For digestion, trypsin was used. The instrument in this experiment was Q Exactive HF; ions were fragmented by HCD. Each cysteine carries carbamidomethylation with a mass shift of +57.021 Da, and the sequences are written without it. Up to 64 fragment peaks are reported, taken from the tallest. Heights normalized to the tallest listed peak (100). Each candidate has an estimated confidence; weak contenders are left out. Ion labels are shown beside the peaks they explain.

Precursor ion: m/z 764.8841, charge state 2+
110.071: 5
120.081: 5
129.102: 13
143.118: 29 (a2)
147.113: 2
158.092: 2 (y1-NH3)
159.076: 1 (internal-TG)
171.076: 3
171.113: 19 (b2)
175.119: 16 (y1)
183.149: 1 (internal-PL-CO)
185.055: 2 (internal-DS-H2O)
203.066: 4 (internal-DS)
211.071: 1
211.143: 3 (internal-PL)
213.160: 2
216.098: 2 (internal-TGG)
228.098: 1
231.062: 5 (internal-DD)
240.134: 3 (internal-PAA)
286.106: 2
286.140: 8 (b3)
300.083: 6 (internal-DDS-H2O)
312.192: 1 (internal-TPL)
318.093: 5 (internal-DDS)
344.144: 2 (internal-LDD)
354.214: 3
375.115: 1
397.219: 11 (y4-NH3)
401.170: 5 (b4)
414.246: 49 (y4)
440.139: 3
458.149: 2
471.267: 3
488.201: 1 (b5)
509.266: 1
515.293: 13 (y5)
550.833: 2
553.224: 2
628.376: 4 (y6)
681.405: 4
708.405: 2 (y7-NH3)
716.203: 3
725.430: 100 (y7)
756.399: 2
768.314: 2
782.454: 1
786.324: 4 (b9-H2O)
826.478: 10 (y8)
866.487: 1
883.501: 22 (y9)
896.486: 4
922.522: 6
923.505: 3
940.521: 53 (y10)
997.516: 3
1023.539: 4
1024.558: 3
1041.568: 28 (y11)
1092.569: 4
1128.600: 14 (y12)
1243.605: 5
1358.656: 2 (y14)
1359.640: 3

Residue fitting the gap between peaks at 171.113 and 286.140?
The gap equals 115.027 and corresponds to aspartate (D), which has a residue mass of 115.027.

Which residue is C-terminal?
R = arginine.

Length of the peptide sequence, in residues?
The peptide has 16 residues.

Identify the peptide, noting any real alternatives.
1. GLDDSTGGTPLTPAAR (0.99)

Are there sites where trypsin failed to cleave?
None present.

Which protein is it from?
Nuclear distribution protein nudE homolog 1 (NDE1, Q9NXR1), residues 235 to 250.